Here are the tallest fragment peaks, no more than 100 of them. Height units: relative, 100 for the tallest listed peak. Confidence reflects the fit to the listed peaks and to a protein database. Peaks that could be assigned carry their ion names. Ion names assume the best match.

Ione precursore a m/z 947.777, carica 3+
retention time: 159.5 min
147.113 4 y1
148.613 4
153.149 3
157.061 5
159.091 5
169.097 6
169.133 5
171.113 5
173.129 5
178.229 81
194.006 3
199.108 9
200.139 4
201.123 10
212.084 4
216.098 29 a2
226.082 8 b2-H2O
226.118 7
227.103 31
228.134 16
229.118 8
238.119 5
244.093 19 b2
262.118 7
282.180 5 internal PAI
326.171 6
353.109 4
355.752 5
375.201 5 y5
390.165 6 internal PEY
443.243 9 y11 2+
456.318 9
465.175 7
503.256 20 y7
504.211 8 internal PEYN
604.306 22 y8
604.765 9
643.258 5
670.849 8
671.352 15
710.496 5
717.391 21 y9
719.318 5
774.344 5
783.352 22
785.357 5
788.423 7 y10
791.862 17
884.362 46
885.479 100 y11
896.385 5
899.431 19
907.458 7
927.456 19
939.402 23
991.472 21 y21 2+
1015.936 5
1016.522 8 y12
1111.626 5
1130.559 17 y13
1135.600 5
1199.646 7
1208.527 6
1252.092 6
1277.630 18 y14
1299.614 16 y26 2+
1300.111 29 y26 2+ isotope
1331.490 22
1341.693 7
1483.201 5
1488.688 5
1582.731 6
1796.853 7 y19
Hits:
* NEPEYNIGQPGTEIFNMPAITGAGGGGK plus a sodium ion in place of a proton (+21.982 Da), site not determined (0.40)
Measured neutral mass: 2840.309 Da

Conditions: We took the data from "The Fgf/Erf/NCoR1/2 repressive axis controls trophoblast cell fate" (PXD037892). The sample was prepared from Mus musculus. Recorded for this sample: strain: TSGFP trophoblast stem cell line; material: trophoblast stem cells; genotype: Tbl1x-3xFlag overexpression; treatment: PD0325901; dose: 3 µM; extract: anti-FLAG co-immunoprecipitation of nuclear extract, on-bead digest; method: Orbitrap Fusion Lumos. Digestion protease: trypsin. Which fragmentation method? HCD.